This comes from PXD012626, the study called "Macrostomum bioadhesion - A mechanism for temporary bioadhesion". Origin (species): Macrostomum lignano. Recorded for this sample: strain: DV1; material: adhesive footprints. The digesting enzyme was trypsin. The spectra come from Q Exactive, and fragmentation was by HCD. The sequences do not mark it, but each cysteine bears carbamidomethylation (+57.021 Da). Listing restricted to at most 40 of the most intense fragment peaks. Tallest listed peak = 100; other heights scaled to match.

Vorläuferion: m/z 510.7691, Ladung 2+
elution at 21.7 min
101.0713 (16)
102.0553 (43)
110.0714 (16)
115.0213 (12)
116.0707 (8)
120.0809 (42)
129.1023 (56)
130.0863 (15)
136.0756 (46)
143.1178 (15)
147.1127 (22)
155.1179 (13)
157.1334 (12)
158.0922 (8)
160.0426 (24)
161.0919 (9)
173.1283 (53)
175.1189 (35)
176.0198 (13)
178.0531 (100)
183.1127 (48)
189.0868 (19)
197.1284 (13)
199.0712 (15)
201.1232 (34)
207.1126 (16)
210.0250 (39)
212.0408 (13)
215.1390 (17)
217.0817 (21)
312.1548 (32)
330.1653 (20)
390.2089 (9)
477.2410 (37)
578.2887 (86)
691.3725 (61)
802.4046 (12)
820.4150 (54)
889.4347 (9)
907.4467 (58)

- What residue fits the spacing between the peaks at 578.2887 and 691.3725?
  The gap is 113.0838, which matches leucine or isoleucine (L/I), residue mass 113.0841.

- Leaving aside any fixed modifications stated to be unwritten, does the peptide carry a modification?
  Modifications to report: none.

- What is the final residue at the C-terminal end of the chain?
  Arginine, written R.

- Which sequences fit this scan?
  {"LSELTSNTR": "near certain"}

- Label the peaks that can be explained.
  y5 at 578.2887; y6 at 691.3725; y8 at 907.4467; y7 at 820.4150; a2 at 173.1283; b2-H2O at 183.1127; E immonium at 102.0553; y4 at 477.2410; y1 at 175.1189; b2 at 201.1232; b3-H2O at 312.1548; internal SE at 217.0817; b3 at 330.1653; internal TS at 189.0868; internal LT at 215.1390; internal SE-H2O at 199.0712; internal LT-H2O at 197.1284; y7-H2O at 802.4046; y8-H2O at 889.4347; internal TS-CO at 161.0919; y3 at 390.2089; y1-NH3 at 158.0922

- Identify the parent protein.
  Peptidase M12B domain-containing protein (A0A1I8JL24), residues 747 to 755 (shared; other genes: 5).

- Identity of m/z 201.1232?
  m/z 201.1232 is b2: the first 2 residues (LS), charge 1+.

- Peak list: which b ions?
  b2 and b3.

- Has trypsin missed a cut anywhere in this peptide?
  No site was missed.